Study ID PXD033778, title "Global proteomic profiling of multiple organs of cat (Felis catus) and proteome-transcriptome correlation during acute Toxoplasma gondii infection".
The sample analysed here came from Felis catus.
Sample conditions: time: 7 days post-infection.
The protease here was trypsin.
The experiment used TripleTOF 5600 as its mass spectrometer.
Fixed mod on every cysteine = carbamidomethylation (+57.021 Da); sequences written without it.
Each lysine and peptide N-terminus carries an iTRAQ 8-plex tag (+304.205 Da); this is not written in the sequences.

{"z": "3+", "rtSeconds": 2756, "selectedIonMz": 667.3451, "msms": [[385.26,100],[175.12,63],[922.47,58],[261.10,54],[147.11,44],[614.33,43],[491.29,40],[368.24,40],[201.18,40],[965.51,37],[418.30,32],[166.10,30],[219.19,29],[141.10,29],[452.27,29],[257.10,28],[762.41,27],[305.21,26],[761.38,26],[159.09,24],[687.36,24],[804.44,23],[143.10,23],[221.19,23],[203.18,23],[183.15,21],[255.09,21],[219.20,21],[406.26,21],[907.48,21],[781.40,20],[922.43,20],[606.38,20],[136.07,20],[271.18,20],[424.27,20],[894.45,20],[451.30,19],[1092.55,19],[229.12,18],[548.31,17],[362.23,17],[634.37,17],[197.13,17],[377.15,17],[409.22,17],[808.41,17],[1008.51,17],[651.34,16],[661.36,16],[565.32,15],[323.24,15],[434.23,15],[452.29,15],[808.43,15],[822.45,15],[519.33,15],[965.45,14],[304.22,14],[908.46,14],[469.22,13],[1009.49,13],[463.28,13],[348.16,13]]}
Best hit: WTSENIGFFGGDPLR
Reliability: near certain, 99%
PTMs: only the fixed ones
Mass error: +1.4 ppm
Intensity explained: 32%
Bond coverage: 8 of 14
Measured neutral mass: 1999.013 Da
Interpreted peaks: 159.09 = imm. W, 175.12 = y1, 271.18 = y2-NH3, 368.24 = y3-NH3, 385.26 = y3, 491.29 = b1, 614.33 = y6, 661.36 = b3-H2O, 761.38 = y7, 808.41 = b4, 894.45 = a5, 908.46 = y8, 922.47 = b5, 1092.55 = b7